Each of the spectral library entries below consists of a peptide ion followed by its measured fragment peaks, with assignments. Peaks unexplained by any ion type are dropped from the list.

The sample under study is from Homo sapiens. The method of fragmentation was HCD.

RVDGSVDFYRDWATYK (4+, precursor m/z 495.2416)
112.087 = 5 <imm(R-NH3)>, 120.081 = 63 <b2-NH3++>
129.102 = 58 <y1-H2O>, 130.086 = 36 <y1-NH3>
136.075 = 77 <imm(Y)>, 147.112 = 41 <y1>
159.091 = 10 <imm(W)>, 256.176 = 7 <b2>
310.176 = 34 <y2>, 371.204 = 25 <b3>
411.227 = 13 <y3>, 428.226 = 27 <b4>
470.235 = 7 <y7++>, 482.258 = 6 <y4>
487.261 = 34 <a5>, 497.246 = 56 <b5-H2O>
515.256 = 100 <b5>, 551.766 = 24 <y8++>
582.265 = 8 <internal DFYR>, 586.329 = 14 <a6>
614.323 = 13 <b6>, 625.303 = 31 <y9++>
668.339 = 8 <y5>, 673.813 = 9 <y10-H2O++>
682.815 = 41 <y10++>, 729.351 = 12 <b7>
Confidence: 99%

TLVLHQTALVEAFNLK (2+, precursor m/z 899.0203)
110.072 = 44 <imm(H)>, 120.081 = 22 <imm(F)>
129.103 = 7 <y1-H2O>, 187.145 = 69 <a2>
197.132 = 8 <b2-H2O>, 215.140 = 100 <b2>
219.113 = 11 <internal AF>, 251.151 = 42 <internal LH>
262.120 = 14 <internal FN>, 266.125 = 22 <internal HQ>
314.210 = 53 <b3>, 374.242 = 16 <y3>
521.309 = 18 <y4>, 536.357 = 15 <a5>
546.339 = 43 <b5-H2O>, 564.351 = 25 <b5>
592.350 = 63 <y5>, 692.412 = 21 <b6>
721.390 = 52 <y6>, 864.489 = 18 <b8>
977.579 = 22 <b9>, 1004.582 = 17 <y9>
1105.626 = 69 <y10>, 1216.662 = 45 <y11-NH3>
1233.684 = 45 <y11>, 1370.758 = 18 <y12>
Confidence: 99%

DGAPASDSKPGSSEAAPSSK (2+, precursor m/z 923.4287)
129.102 = 15 <y1-H2O>, 130.086 = 4 <y1-NH3>
141.102 = 7 <internal AP-CO>, 169.097 = 15 <internal AP>
173.056 = 17 <b2>, 185.092 = 5 <internal PS>
216.134 = 14 <y2-H2O>, 234.145 = 18 <y2>
244.093 = 12 <b3>, 256.129 = 18 <internal PAS>
303.164 = 5 <y3-H2O>, 313.150 = 6 <a4>
321.176 = 11 <y3>, 341.146 = 8 <b4>
371.155 = 43 <internal PASD>, 400.219 = 14 <y4-H2O>
412.182 = 5 <b5>, 418.229 = 100 <y4>
458.188 = 23 <internal PASDS>, 489.266 = 16 <y5>
529.224 = 7 <internal PGSSEA>, 560.303 = 14 <y6>
586.282 = 50 <internal PASDSK>, 614.241 = 5 <b7>
701.273 = 7 <b8>, 792.881 = 7 <y17-H2O++>
801.883 = 23 <y17++>, 865.915 = 8 <y19++>
914.422 = 6 <parent-H2O++>, 999.473 = 8 <y11-H2O>
1017.483 = 95 <y11>, 1145.581 = 10 <y12>
1232.610 = 15 <y13>, 1347.643 = 7 <y14>
1428.617 = 14 <b16>, 1434.680 = 12 <y15>
1505.699 = 5 <y16>, 1602.763 = 6 <y17>
1603.763 = 8 <y17 13C>
Confidence: 99%

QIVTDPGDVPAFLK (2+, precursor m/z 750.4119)
120.081 = 11 <imm(F)>, 129.103 = 16 <y1-H2O>
130.087 = 7 <y1-NH3>, 147.113 = 10 <y1>
169.098 = 18 <internal PA>, 169.134 = 12 <internal VP-CO>
183.114 = 13 <internal VT-H2O>, 197.129 = 50 <internal VP>
201.124 = 13 <internal VT>, 214.156 = 86 <a2>
224.140 = 45 <b2-H2O>, 225.124 = 10 <b2-NH3>
242.151 = 34 <b2>, 260.198 = 12 <y2>
270.109 = 25 <internal DPG>, 316.168 = 36 <internal PAF>
323.209 = 25 <b3-H2O>, 324.191 = 16 <b3-NH3>
341.220 = 14 <b3>, 369.178 = 14 <internal PGDV>
407.268 = 11 <y3>, 425.241 = 8 <b4-NH3>
429.251 = 18 <internal PAFL>, 472.268 = 11 <y9++>
539.283 = 42 <b5-H2O>, 575.359 = 100 <y5>
674.429 = 39 <y6>, 808.386 = 8 <b8-H2O>
846.474 = 11 <y8>, 943.528 = 99 <y9>
Confidence: 99%

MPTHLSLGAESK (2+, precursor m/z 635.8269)
110.071 = 23 <imm(H)>, 129.103 = 33 <y1-H2O>
130.086 = 6 <y1-NH3>, 147.113 = 28 <y1>
171.113 = 6 <internal LG>, 181.097 = 9 <internal PT-H2O>
199.107 = 14 <internal PT>, 201.105 = 16 <a2>
216.135 = 29 <y2-H2O>, 221.103 = 3 <internal TH-H2O>
223.156 = 6 <internal HL-CO>, 229.100 = 9 <b2>
234.144 = 96 <y2>, 239.114 = 23 <internal TH>
251.150 = 17 <internal HL>, 312.137 = 9 <b3-H2O>
318.156 = 5 <internal PTH-H2O>, 330.148 = 30 <b3>
336.166 = 18 <internal PTH>, 345.176 = 16 <y3-H2O>
352.199 = 6 <internal THL>, 363.187 = 6 <y3>
439.213 = 9 <a4>, 449.195 = 6 <b4-H2O>
449.250 = 5 <internal PTHL>, 467.208 = 28 <b4>
471.257 = 79 <y9++>, 491.248 = 43 <y5>
512.775 = 20 <y10-H2O++>, 521.782 = 29 <y10++>
552.296 = 22 <a5>, 561.299 = 9 <y11-H2O++>
570.306 = 92 <y11++>, 580.293 = 22 <b5>
604.331 = 21 <y6>, 626.820 = 22 <parent-H2O++>
667.322 = 6 <b6>, 673.356 = 7 <y7-H2O>
691.360 = 100 <y7>, 762.399 = 6 <b7-H2O>
780.406 = 9 <b7>, 804.445 = 98 <y8>
908.461 = 16 <b9>, 941.508 = 54 <y9>
1037.510 = 34 <b10>, 1042.549 = 44 <y10>
1139.598 = 21 <y11>
Confidence: 99%